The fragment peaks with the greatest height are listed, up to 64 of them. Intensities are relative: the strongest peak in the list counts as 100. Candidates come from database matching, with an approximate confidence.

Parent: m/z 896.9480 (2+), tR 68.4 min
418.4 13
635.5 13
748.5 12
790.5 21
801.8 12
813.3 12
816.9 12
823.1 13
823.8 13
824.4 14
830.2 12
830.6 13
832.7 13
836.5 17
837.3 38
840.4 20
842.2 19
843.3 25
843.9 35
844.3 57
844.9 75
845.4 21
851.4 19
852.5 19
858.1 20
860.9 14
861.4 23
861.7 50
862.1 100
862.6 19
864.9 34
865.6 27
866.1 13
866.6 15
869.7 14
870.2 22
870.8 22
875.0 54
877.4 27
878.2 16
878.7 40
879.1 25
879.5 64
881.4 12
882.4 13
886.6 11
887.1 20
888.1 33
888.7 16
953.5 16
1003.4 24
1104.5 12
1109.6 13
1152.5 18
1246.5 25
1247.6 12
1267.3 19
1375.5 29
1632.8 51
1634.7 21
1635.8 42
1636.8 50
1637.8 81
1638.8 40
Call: [TMTpro]-LENEYGVTC[Carbamidomethyl]TFR [50%]; alternatively something else [50%]
Measured neutral mass: 1791.881 Da
Fragment assignments: b1+ = 418.4, b4+ = 790.5, y7+ = 840.4, p-H2O++ = 888.1, b5+ = 953.5, y8+ = 1003.4, b7+ = 1109.6, y10+ = 1246.5, y10+ iso1 = 1247.6, y11+ = 1375.5

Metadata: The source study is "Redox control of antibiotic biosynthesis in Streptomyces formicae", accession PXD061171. The sample is from Streptomyces formicae. Sample conditions: material: whole-cell biomass; medium: SFM agar; time: 5 days growth. The enzyme used for digestion was trypsin. Acquisition: CID on Orbitrap Eclipse. Fragment m/z values are accurate only to about 0.5.